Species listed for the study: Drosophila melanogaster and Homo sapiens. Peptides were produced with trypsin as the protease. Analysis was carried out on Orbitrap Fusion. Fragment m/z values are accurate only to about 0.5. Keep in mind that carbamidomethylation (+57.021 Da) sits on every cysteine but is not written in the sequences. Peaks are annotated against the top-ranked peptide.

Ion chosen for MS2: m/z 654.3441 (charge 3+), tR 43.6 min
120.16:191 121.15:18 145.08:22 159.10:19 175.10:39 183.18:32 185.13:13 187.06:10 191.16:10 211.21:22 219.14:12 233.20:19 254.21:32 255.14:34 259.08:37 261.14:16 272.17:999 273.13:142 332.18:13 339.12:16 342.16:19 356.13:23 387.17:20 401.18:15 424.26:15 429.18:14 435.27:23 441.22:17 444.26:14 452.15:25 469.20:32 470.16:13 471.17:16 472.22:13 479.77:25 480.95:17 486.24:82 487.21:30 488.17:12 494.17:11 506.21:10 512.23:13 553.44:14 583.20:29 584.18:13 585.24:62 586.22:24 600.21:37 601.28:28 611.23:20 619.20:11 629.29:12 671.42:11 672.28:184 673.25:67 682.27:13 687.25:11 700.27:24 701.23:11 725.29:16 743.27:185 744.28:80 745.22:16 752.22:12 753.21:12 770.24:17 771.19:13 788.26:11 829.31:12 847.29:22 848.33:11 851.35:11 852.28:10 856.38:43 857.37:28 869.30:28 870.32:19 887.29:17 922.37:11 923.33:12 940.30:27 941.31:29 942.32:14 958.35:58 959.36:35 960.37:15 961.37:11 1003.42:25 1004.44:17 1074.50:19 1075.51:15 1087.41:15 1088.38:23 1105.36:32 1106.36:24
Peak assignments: {"immonium F": 120.16, "b2": 145.08, "y1": 175.10, "y2-NH3": 255.14, "b3": 259.08, "y2": 272.17, "b4": 356.13, "b9-H2O^2": 435.27, "b5-NH3": 452.15, "b10^2": 479.77, "y4": 486.24, "y4 M+1": 487.21, "b6-NH3": 583.20, "b6-NH3 M+1": 584.18, "y5": 585.24, "y5 M+1": 586.22, "b6": 600.21, "y6": 672.28, "y6 M+1": 673.25, "y7": 743.27, "y7 M+1": 744.28, "y8": 856.38, "y8 M+1": 857.37, "b9-H2O": 869.30, "b9-H2O M+1": 870.32, "b10": 958.35, "b10 M+1": 959.36, "y9": 1003.42, "y9 M+1": 1004.44, "b11": 1105.36, "b11 M+1": 1106.36}
Sequences that fit: {"SGNPIMSTVAFLASVVDPR": "firm"}
Modifications: none | Molecular formula: C86H141N23O27S | Precursor error: +0.9 ppm | Explained intensity: 69% | Source protein: Brahma associated protein 155 kDa (mor, Q9VF03) | Location: 723-741